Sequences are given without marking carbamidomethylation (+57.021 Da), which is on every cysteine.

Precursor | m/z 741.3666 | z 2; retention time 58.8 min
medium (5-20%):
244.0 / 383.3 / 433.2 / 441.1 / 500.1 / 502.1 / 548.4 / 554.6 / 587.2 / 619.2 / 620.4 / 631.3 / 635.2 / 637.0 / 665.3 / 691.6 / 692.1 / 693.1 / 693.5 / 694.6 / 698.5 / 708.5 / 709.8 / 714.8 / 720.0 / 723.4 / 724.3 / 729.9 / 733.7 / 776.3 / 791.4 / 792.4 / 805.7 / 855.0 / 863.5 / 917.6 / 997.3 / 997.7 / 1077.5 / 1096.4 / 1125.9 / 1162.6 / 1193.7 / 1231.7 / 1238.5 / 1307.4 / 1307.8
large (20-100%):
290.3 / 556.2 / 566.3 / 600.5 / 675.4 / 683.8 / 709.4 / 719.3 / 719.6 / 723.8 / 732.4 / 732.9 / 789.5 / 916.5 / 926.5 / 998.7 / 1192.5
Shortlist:
  DQLQAHGITIDDR, probability 99%
Modifications: none
Formula: C61H100N20O23
Mass error: -5.6 ppm
Share of listed intensity explained: 26%
Bonds covered: 9 of 12
From protein: RRM domain-containing protein (AB1Y20_016553, A0AB34IBY3)
Residues: 127-139
Precursor neutral mass: 1480.719 Da
Residues the ladder does not order: L3-Q4, G7-I8, T9-I10
Peak identities:
b(2)	244.0
y(2)	290.3
b(5)	556.2
y(5)	619.2
b(6)-H2O	675.4
y(12)^2+	683.8
y(7)	789.5
b(8)	863.5
y(8)	926.5
y(9)	997.7
b(10)	1077.5
b(11)	1192.5
b(11) isotope	1193.7
y(11)	1238.5
b(12)	1307.8

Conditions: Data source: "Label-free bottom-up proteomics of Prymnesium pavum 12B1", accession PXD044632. Organism of origin: Prymnesium parvum. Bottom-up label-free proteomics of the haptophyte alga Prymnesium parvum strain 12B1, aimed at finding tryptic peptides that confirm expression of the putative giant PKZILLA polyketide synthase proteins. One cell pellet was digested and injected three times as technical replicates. Sample conditions: strain: 12B1; material: lyophilized cell pellet; extract: tryptic peptides (urea/SDS lysate). Enzyme: trypsin. Measured on Orbitrap Fusion (CID). Fragment tolerance: 0.5 m/z.